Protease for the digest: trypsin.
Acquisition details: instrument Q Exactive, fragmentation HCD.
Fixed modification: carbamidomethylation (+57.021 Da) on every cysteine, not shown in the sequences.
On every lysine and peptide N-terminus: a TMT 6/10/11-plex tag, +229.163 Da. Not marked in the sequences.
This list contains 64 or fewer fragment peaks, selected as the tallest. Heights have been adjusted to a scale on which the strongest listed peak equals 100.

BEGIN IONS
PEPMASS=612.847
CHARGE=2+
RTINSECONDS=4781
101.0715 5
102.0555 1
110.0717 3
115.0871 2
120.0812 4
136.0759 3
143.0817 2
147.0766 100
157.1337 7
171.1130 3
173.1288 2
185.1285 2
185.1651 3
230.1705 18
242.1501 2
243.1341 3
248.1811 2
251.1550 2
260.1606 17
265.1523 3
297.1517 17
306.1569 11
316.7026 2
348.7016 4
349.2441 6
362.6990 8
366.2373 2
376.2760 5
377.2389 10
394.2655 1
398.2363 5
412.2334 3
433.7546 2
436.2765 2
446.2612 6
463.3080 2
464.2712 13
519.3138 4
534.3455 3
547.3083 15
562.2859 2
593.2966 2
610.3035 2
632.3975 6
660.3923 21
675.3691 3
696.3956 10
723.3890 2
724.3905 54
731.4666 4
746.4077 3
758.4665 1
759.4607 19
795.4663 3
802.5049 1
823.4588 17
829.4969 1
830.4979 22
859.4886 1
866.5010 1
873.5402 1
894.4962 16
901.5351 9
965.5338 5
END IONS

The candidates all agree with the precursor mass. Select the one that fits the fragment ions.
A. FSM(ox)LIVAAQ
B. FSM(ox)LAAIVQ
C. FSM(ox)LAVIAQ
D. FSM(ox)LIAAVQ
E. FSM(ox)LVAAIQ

The answer is E. b and y ions matched: 4 for A, 4 for B, 5 for C, 4 for D and 8 for E.

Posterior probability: 99%
Annotation:
immonium Q: 101.0715
internal AA-CO: 115.0871
immonium F: 120.0812
internal AA: 143.0817
y1: 147.0766
internal AI-CO: 157.1337
internal VA: 171.1130
internal AI: 185.1285
whole tag: 230.1705
y2-H2O: 242.1501
y2-NH3: 243.1341
y2: 260.1606
a1: 349.2441
b1: 377.2389
a2: 436.2765
b2-H2O: 446.2612
b2: 464.2712
b3-CH4SO: 547.3083
b3-H2O: 593.2966
b4-CH4SO: 660.3923
a4: 696.3956
b4: 724.3905
b5-CH4SO: 759.4607
a5: 795.4663
b5: 823.4588
b6-CH4SO: 830.4979
a6: 866.5010
b6: 894.4962
b7-CH4SO: 901.5351
b7: 965.5338